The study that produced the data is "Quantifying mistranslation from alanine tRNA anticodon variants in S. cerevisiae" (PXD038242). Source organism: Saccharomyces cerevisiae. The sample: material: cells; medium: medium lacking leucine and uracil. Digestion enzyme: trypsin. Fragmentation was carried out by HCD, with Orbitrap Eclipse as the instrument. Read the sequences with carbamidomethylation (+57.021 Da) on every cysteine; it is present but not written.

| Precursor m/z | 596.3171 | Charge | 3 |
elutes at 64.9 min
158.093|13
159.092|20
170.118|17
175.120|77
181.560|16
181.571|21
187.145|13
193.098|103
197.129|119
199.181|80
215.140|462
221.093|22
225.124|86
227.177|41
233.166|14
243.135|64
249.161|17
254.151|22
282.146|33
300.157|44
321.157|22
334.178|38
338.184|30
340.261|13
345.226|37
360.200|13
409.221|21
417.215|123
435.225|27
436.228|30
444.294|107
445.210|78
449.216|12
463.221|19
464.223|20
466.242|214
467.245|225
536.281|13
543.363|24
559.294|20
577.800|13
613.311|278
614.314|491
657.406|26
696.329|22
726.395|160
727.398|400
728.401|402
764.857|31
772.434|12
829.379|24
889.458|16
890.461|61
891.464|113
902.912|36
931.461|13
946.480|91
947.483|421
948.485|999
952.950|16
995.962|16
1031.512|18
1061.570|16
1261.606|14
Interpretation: LILWTEGDSDNVVK[Acetyl]R, 0.90
PTMs: acetylation on K14
Elemental formula: C79H127N21O26
Monoisotopic mass: 1785.9261 Da
Matched intensity: 8%
From protein: Nucleolar pre-ribosomal-associated protein 1 (URB1, P34241)
Location: 1747-1761
Species: Saccharomyces cerevisiae
Residues the ladder does not order: T5-E6, G7-S9
Assigned peaks:
175.120	y1
345.226	y2
444.294	y3
543.363	y4
657.406	y5
772.434	y6
1031.512	y9
1261.606	y11
227.177	b2
340.261	b3
158.093	y1-NH3
199.181	a2
159.092	W immonium